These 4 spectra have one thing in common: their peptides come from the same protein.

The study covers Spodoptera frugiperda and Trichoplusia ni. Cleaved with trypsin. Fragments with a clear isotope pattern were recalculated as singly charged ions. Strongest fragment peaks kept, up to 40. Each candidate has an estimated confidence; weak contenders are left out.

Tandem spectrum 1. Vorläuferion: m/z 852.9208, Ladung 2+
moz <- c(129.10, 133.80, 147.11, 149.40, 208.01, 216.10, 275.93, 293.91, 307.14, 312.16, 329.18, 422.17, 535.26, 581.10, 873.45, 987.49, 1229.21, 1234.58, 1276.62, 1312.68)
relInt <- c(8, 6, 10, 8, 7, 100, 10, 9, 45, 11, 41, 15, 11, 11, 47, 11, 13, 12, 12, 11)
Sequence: SQLLEM(+15.99)NPLQIDC(+57.02)K (prob. 0.99)
Peaks accounted for:
* 129.10 = y1-H2O
* 147.11 = y1
* 216.10 = b2
* 307.14 = y2
* 312.16 = b3-NH3
* 329.18 = b3
* 422.17 = y3
* 535.26 = y4
* 873.45 = y7
* 987.49 = y8

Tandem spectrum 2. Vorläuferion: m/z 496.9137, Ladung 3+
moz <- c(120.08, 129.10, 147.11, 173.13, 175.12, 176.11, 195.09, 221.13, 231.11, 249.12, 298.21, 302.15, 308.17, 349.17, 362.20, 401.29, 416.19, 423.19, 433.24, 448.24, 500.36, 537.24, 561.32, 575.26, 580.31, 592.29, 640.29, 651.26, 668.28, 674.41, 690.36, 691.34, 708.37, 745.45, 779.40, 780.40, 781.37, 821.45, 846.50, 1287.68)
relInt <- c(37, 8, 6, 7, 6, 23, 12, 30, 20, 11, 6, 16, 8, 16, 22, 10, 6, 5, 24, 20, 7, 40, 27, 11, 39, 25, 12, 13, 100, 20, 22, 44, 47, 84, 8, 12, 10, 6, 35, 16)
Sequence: GHIDNMIQFASQK (prob. 0.99)
Peaks accounted for:
* 120.08 = imm. F
* 129.10 = y1-H2O
* 147.11 = y1
* 195.09 = b2
* 308.17 = b3
* 362.20 = y3
* 423.19 = b4
* 433.24 = y4
* 537.24 = b5
* 580.31 = y5
* 640.29 = a6
* 651.26 = b6-NH3
* 668.28 = b6
* 690.36 = y6-H2O
* 691.34 = y6-NH3
* 708.37 = y6
* 781.37 = b7
* 821.45 = y7

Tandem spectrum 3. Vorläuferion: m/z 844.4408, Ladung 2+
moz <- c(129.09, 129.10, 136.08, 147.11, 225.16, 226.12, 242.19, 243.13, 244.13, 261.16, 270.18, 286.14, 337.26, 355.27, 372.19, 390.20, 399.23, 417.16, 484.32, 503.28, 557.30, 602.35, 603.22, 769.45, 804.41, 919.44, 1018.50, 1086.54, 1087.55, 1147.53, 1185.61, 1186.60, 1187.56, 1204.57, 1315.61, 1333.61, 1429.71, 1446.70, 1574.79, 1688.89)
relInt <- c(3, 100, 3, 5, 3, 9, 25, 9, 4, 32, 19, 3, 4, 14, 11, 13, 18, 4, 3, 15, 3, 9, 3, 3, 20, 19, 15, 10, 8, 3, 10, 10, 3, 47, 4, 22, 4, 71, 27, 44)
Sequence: IKLEGEVDSDVLENK (prob. 0.99)
Peaks accounted for:
* 129.10 = y1-H2O
* 147.11 = y1
* 225.16 = b2-NH3
* 242.19 = b2
* 243.13 = int. LE
* 244.13 = y2-NH3
* 261.16 = y2
* 286.14 = int. GEV
* 337.26 = b3-H2O
* 355.27 = b3
* 372.19 = y3-H2O
* 390.20 = y3
* 417.16 = int. VDSD
* 484.32 = b4
* 503.28 = y4
* 602.35 = y5
* 769.45 = b7
* 804.41 = y7
* 919.44 = y8
* 1018.50 = y9
* 1086.54 = b10
* 1185.61 = b11
* 1204.57 = y11
* 1315.61 = y12-H2O
* 1333.61 = y12
* 1446.70 = y13
* 1574.79 = y14

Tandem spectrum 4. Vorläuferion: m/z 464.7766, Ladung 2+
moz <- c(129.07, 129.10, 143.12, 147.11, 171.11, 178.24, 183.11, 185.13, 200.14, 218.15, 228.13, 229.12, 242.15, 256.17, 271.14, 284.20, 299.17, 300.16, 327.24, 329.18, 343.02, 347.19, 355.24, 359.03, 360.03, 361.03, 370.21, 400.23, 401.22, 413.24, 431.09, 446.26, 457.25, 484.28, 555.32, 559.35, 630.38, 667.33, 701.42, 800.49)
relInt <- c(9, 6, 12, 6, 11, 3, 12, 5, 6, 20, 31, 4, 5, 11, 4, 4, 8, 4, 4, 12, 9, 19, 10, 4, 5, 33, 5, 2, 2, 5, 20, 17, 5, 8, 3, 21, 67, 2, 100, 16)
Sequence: GAVAALVEAK (prob. 0.99)
Peaks accounted for:
* 129.07 = b2
* 129.10 = y1-H2O
* 143.12 = int. AV-CO
* 147.11 = y1
* 171.11 = int. AV
* 185.13 = int. AL
* 200.14 = a3
* 218.15 = y2
* 228.13 = b3
* 229.12 = int. VE
* 242.15 = int. AVA
* 256.17 = int. AAL
* 284.20 = int. ALV
* 299.17 = b4
* 300.16 = int. VEA
* 329.18 = y3-H2O
* 347.19 = y3
* 355.24 = int. VAAL
* 370.21 = b5
* 413.24 = int. ALVE
* 446.26 = y4
* 559.35 = y5
* 630.38 = y6
* 701.42 = y7
* 800.49 = y8

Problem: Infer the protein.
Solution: Gem-associated protein 5-like (LOC113507272, A0A7E5WYK4, Trichoplusia ni).

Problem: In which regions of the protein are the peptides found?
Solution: SQLLEMNPLQIDCK (447-460), IKLEGEVDSDVLENK (968-982), GHIDNMIQFASQK (1043-1055), GAVAALVEAK (1122-1131).

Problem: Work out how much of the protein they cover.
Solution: The sequence coverage is 52 of 1275 residues, equal to 4%.